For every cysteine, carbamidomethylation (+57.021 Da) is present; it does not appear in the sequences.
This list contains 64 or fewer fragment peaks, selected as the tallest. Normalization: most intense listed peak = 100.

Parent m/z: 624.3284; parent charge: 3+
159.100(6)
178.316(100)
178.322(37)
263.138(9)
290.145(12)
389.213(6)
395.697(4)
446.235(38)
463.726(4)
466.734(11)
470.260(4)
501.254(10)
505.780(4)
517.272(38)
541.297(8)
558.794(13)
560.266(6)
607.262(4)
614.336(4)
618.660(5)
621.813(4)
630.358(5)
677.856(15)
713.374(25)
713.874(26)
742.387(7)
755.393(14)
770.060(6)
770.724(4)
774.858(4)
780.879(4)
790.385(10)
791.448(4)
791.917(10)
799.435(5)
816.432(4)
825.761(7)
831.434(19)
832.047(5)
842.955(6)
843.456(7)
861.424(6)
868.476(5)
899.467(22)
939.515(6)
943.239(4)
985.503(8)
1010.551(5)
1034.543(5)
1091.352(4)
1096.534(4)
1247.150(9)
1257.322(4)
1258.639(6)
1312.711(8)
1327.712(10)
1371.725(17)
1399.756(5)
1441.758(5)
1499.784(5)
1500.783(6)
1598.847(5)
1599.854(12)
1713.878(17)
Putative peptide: GELNELVLAAACIAGVDR
Estimated confidence: 40%
Alternative assignments: GEINELVLAAACIAGVDR [40%]; GEINEIVLAAACIAGVDR [15%]
Leucine and isoleucine cannot be told apart here.
Neutral mass: 1869.963 Da
Fragment assignments for the first candidate: 159.10 is z1; 290.15 is y2; 389.21 is y3; 395.70 is y7++; 446.24 is y4; 466.73 is y9++; 470.26 is internal-LNEL; 501.25 is z5; 517.27 is y5; 558.79 is y11++; 560.27 is c5; 614.34 is z6; 630.36 is y6; 755.39 is b7; 790.39 is y7; 842.96 is y16++; 843.46 is y16++ iso1; 861.42 is y8; 868.48 is b8; 899.47 is z17++; 939.52 is b9; 1010.55 is b10; 1258.64 is c12; 1312.71 is z13; 1371.73 is c13; 1441.76 is z14; 1499.78 is c15; 1500.78 is c15 iso1; 1598.85 is c16; 1713.88 is c17

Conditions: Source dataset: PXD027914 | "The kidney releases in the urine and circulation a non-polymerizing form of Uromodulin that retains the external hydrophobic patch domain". The sample: organism: Homo sapiens; method: Orbitrap Fusion Lumos, trypsin digest, EThcD. The sample was digested using trypsin. Method used for fragmentation: EThcD.